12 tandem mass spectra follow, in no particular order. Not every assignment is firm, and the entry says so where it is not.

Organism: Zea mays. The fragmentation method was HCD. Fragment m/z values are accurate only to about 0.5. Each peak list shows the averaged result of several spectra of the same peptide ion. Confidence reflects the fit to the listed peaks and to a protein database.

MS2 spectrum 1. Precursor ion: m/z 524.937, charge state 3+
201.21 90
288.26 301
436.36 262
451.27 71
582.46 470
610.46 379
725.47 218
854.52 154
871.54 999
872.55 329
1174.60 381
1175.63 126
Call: TLIANGMFN[Deamidated]NAHIR
Est. probability: 0.50
Close rivals: TLIAN[Deamidated]GMFNNAHIR, probability 0.35; TLIANGMFNN[Deamidated]AHIR, probability 0.05
Fragment ions, taking the likeliest candidate: 288.26 -> y2; 610.46 -> y5; 725.47 -> y6; 1174.60 -> y10; 1175.63 -> y10 iso1

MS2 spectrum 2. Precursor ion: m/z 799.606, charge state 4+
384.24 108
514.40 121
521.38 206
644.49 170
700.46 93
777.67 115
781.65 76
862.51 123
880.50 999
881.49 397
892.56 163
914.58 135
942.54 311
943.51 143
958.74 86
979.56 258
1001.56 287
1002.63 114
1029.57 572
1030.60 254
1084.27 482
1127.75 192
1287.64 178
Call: VEREEGELSPNGDFEEDHFVPFEDGTSK
Est. probability: 0.90
Close rivals: none
Fragment ions: 514.40 -> b4; 700.46 -> b6; 862.51 -> y8-H2O; 880.50 -> y8; 881.49 -> y8 iso1; 892.56 -> y15++; 914.58 -> a8; 942.54 -> b8; 943.51 -> b8 iso1; 979.56 -> y9; 1001.56 -> a9; 1029.57 -> b9; 1030.60 -> b9 iso1; 1084.27 -> y19++; 1127.75 -> y20++

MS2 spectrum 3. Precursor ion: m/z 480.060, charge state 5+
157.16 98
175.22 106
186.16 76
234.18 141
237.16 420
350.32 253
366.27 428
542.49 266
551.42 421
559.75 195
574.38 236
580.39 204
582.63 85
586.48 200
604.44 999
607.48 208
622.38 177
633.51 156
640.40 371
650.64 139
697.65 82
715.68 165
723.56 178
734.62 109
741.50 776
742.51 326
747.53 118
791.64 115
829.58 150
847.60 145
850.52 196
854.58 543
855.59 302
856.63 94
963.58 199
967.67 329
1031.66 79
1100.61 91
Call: TEVHLATNHTDPLILHWSLAK
Est. probability: 0.90
Close rivals: none
Fragment ions: 234.18 -> b4++; 580.39 -> b5; 586.48 -> y5-H2O; 604.44 -> y5; 633.51 -> b6-H2O; 697.65 -> y12++; 715.68 -> b13++; 741.50 -> y6; 742.51 -> y6 iso1; 854.58 -> y7; 855.59 -> y7 iso1; 967.67 -> y8

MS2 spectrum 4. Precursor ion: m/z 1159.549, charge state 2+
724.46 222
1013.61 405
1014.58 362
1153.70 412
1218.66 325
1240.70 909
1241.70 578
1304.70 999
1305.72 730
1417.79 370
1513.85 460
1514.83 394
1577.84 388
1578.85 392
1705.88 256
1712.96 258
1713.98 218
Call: VGEGQAAQC[Carbamidomethyl]ISGFTAM[Oxidation]DIPPPR
Est. probability: 0.60
Close rivals: something unlisted, probability 0.40
Fragment ions: 724.46 -> b8-NH3; 1013.61 -> y9; 1304.70 -> y12; 1417.79 -> y13; 1577.84 -> y14; 1578.85 -> y14 iso1; 1705.88 -> y15

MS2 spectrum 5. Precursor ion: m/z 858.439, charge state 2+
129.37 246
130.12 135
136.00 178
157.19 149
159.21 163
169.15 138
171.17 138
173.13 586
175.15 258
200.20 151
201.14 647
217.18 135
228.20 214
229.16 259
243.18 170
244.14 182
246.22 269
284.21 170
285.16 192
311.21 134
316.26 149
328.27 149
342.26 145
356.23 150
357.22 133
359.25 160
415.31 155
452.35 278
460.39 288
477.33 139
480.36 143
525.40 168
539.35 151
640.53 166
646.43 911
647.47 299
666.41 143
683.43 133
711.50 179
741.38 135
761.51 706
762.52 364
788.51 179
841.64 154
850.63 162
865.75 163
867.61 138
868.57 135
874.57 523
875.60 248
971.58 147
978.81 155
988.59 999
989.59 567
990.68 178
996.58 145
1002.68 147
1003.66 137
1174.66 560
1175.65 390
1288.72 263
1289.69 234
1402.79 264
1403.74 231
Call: SLLNNWNLDGETIAR
Est. probability: 0.99
Close rivals: none
Fragment ions: 157.19 -> y1-H2O; 159.21 -> imm W; 173.13 -> a2; 175.15 -> y1; 201.14 -> b2; 228.20 -> y2-H2O; 229.16 -> y2-NH3; 246.22 -> y2; 342.26 -> y3-NH3; 359.25 -> y3; 460.39 -> y4; 525.40 -> b5-NH3; 646.43 -> y6; 647.47 -> y6 iso1; 711.50 -> b6-NH3; 761.51 -> y7; 762.52 -> y7 iso1; 874.57 -> y8; 875.60 -> y8 iso1; 971.58 -> y9-NH3; 988.59 -> y9; 989.59 -> y9 iso1; 1174.66 -> y10; 1175.65 -> y10 iso1; 1288.72 -> y11; 1289.69 -> y11 iso1; 1402.79 -> y12; 1403.74 -> y12 iso1

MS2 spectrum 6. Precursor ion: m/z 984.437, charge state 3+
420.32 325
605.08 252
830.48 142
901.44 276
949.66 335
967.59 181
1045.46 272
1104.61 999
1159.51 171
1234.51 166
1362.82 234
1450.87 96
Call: SENHC[Carbamidomethyl]TTASGIEQSSEEPNSLSSVSWK
Est. probability: 0.60
Close rivals: something unlisted, probability 0.40
Fragment ions: 420.32 -> y3; 830.48 -> b7; 901.44 -> b8; 949.66 -> y26-H2O+++; 1045.46 -> b10; 1104.61 -> y10; 1362.82 -> y12

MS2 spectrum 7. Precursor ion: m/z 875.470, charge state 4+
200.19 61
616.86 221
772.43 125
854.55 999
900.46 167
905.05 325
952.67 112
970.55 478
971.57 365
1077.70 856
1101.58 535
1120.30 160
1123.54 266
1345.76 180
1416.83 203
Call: STRPEGDLGPLHAFTAGVYIALMMAQIEILRK
Est. probability: 0.90
Close rivals: none
Fragment ions: 616.86 -> y10++; 854.55 -> b17++; 970.55 -> y8; 971.57 -> y8 iso1; 1077.70 -> b21++; 1101.58 -> y9; 1120.30 -> y20++; 1123.54 -> b11; 1345.76 -> y11; 1416.83 -> y12

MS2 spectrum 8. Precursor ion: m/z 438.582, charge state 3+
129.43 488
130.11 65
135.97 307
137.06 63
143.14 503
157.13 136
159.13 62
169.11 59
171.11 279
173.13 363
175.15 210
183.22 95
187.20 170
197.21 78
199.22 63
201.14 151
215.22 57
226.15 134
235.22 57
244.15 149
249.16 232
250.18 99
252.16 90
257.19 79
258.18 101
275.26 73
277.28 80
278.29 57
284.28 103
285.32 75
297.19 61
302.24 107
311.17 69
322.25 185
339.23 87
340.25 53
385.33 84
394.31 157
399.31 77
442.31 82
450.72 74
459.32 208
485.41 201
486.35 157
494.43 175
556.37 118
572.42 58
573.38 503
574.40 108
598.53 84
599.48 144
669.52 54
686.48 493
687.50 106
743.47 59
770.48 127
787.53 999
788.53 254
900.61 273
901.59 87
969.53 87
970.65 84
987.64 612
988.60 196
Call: VAGVSLTINHFR
Est. probability: 0.99
Close rivals: none
Fragment ions: 143.14 -> a2; 171.11 -> b2; 175.15 -> y1; 322.25 -> y2; 385.33 -> y6-H2O++; 394.31 -> y6++; 450.72 -> y7++; 459.32 -> y3; 485.41 -> y8-H2O++; 494.43 -> y8++; 556.37 -> y4-NH3; 572.42 -> y10++; 573.38 -> y4; 574.40 -> y4 iso1; 669.52 -> y5-NH3; 686.48 -> y5; 687.50 -> y5 iso1; 770.48 -> y6-NH3; 787.53 -> y6; 788.53 -> y6 iso1; 900.61 -> y7; 901.59 -> y7 iso1; 987.64 -> y8; 988.60 -> y8 iso1

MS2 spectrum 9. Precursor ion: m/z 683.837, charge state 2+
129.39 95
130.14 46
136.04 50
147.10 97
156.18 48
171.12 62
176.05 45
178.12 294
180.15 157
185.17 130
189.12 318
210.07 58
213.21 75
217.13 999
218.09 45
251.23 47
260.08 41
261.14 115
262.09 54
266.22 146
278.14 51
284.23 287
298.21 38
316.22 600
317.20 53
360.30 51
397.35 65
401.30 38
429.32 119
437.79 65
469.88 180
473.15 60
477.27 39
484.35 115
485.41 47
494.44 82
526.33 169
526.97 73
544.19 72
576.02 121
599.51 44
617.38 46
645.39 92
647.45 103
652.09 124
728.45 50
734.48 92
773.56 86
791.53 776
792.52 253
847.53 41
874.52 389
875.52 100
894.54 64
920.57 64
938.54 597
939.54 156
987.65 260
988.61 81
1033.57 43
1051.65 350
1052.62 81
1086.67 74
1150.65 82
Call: SEVLM[Oxidation]GSYSLHK
Est. probability: 0.99
Close rivals: none
Fragment ions: 130.14 -> y1-NH3; 136.04 -> imm Y; 147.10 -> y1; 189.12 -> a2; 217.13 -> b2; 266.22 -> y2-H2O; 284.23 -> y2; 298.21 -> b3-H2O; 316.22 -> b3; 397.35 -> y3; 401.30 -> a4; 429.32 -> b4; 469.88 -> y8++; 484.35 -> y4; 485.41 -> y4 iso1; 526.33 -> y9++; 576.02 -> y10++; 647.45 -> y5; 734.48 -> y6; 791.53 -> y7; 792.52 -> y7 iso1; 920.57 -> y8-H2O; 938.54 -> y8; 939.54 -> y8 iso1; 1033.57 -> y9-H2O; 1051.65 -> y9; 1052.62 -> y9 iso1; 1150.65 -> y10

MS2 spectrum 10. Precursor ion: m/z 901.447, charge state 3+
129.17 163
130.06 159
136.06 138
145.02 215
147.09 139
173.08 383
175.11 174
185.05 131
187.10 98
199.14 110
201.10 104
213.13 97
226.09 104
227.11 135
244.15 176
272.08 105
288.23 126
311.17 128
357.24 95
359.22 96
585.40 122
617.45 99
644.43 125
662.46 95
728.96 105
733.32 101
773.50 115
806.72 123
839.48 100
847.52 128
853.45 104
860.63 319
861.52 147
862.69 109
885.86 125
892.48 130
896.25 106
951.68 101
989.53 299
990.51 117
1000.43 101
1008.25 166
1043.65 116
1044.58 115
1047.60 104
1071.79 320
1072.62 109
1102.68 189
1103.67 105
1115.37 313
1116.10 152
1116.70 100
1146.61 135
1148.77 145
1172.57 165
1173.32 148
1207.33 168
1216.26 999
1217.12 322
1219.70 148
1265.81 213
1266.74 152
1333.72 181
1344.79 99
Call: TAVSN[Deamidated]SGAGRPFPDLEIESELNELR
Est. probability: 0.98
Close rivals: none
Fragment ions: 173.08 -> b2; 175.11 -> y1; 244.15 -> a3; 288.23 -> y2; 359.22 -> b4; 644.43 -> y5; 773.50 -> y6; 860.63 -> y7; 861.52 -> y7 iso1; 989.53 -> y8; 990.51 -> y8 iso1; 1071.79 -> y19++; 1102.68 -> y9; 1103.67 -> y9 iso1; 1115.37 -> y20++; 1146.61 -> b12; 1172.57 -> y21++; 1216.26 -> y22++; 1265.81 -> y23++; 1344.79 -> y11

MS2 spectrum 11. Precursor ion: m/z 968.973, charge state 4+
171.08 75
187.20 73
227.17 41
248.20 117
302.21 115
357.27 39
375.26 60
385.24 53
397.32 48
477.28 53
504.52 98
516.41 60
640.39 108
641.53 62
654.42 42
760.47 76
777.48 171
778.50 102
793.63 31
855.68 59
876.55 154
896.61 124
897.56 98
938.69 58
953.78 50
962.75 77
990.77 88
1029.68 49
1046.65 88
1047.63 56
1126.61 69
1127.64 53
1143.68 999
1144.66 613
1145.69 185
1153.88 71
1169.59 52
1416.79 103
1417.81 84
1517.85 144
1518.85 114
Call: STLLTMLTGTHSEAASYEFTTLTC[Carbamidomethyl]IPGIVHYNDTK
Est. probability: 0.90
Close rivals: none
Fragment ions: 171.08 -> b2-H2O; 248.20 -> y2; 302.21 -> b3; 397.32 -> b4-H2O; 477.28 -> y4; 516.41 -> b5; 640.39 -> y5; 760.47 -> b7; 777.48 -> y6; 778.50 -> y6 iso1; 876.55 -> y7; 938.69 -> b18-H2O++; 990.77 -> y17++; 1029.68 -> y9-NH3; 1046.65 -> y9; 1047.63 -> y9 iso1; 1126.61 -> y10-NH3; 1143.68 -> y10; 1144.66 -> y10 iso1; 1153.88 -> y31+++; 1169.59 -> b22-H2O++; 1416.79 -> y12; 1417.81 -> y12 iso1; 1517.85 -> y13; 1518.85 -> y13 iso1

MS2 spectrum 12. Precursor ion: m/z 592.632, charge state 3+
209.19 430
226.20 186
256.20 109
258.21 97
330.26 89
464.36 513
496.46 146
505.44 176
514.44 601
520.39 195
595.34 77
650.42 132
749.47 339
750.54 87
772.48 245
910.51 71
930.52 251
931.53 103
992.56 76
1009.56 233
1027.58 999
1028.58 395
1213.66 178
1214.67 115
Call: VHQVVWPGTHDSATNK
Est. probability: 0.90
Close rivals: none
Fragment ions: 209.19 -> a2; 464.36 -> b4; 505.44 -> y10-H2O++; 514.44 -> y10++; 520.39 -> y5; 749.47 -> b6; 750.54 -> b6 iso1; 772.48 -> y7; 930.52 -> y9; 931.53 -> y9 iso1; 1009.56 -> y10-H2O; 1027.58 -> y10; 1028.58 -> y10 iso1; 1213.66 -> y11; 1214.67 -> y11 iso1